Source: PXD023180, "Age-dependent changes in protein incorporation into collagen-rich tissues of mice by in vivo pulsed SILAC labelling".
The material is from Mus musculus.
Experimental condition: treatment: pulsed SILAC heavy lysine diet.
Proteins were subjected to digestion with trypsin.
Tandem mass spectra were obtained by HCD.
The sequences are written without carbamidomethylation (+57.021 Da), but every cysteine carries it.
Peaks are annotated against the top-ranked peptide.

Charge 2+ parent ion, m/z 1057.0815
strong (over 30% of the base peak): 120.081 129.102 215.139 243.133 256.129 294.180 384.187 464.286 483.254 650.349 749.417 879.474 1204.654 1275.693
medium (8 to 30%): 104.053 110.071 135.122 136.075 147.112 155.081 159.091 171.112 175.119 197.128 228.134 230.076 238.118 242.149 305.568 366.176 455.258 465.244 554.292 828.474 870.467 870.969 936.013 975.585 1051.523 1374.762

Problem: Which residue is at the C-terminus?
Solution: Lysine, symbol K.

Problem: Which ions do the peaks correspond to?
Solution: y1 (147.112), y2 (294.180), y4 (464.286), y6 (650.349), y7 (749.417), y9 (975.585), y12 (1204.654), y13 (1275.693), y14 (1374.762), y18^2 (879.474), y19^2 (936.013), b2 (243.133), y1-H2O (129.102), y18-H2O^2 (870.467), a2 (215.139), internal-PG (155.081), internal-VA (171.112), internal-QV (228.134), internal-GGD (230.076), internal-PGT-H2O (238.118), internal-PGT (256.129), internal-PGTQ (384.187), internal-PGTQV (483.254), internal-PGTQVA (554.292), immonium F (120.081), y18-H2O^2 isotope (870.969)

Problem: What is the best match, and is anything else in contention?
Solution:
- LELPGTQVAGGDLLVGEGIFK, very strong, 99%